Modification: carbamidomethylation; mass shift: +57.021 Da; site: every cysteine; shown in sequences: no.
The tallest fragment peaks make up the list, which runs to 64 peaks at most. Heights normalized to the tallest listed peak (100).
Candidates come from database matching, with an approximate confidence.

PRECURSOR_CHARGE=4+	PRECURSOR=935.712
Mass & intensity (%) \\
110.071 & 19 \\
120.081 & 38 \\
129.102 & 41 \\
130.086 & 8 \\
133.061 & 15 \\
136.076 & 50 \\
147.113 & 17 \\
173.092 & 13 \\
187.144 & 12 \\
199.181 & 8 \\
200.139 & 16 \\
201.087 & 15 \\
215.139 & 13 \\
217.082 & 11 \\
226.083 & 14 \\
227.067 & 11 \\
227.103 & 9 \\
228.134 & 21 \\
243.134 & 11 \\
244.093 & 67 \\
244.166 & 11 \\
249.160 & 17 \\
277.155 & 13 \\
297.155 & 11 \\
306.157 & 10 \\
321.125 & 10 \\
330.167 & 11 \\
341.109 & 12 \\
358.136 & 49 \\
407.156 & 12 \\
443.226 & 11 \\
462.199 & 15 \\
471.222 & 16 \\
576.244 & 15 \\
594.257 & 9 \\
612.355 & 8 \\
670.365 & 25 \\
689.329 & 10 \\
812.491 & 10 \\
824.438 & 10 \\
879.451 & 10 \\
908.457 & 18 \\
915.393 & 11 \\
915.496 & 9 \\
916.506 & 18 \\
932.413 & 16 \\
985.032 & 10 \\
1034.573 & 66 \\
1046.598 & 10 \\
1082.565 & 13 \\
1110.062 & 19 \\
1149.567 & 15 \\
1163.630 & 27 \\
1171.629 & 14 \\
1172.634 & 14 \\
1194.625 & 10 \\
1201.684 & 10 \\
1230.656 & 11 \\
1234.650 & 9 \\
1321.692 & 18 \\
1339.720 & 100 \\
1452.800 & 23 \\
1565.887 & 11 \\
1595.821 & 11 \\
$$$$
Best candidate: unassigned
Precursor neutral mass: 3738.819 Da

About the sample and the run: Sampled organism(s): Borreliella burgdorferi. Cultured spirochetes; membrane proteins enriched by surface biotinylation, total proteome fractionated by high pH reversed-phase chromatography; tryptic digests analysed by LC-MS/MS (Q Exactive and other instruments). Recorded for this sample: run type: fraction series; strain: B31-5A4; extract: total proteome, high pH reversed-phase fractionation; fraction: fraction 13.